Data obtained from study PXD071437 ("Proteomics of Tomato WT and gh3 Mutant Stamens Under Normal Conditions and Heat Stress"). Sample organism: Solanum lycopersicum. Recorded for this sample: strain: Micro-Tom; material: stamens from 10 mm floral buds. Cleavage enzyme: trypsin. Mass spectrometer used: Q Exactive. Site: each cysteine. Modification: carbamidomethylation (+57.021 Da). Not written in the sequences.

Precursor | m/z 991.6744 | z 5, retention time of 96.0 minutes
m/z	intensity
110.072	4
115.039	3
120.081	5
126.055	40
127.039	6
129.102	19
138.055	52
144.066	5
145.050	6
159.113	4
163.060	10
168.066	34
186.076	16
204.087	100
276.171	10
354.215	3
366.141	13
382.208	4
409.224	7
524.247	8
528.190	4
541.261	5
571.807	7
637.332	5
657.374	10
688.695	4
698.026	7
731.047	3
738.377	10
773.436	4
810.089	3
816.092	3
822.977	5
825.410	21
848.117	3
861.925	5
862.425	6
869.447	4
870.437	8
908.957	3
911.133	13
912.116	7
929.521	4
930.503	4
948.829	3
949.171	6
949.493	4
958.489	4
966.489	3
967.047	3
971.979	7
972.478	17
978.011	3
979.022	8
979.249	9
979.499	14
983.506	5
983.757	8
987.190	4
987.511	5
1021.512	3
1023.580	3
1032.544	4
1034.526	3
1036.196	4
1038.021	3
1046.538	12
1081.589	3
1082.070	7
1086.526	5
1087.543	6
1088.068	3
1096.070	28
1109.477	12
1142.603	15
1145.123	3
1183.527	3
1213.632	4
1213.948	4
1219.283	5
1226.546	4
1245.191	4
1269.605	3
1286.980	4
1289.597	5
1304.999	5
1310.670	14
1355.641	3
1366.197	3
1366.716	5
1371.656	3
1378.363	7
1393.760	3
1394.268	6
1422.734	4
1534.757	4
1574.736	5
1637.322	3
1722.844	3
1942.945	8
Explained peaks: none
Proposed sequence: none found
Measured neutral mass: 4953.336 Da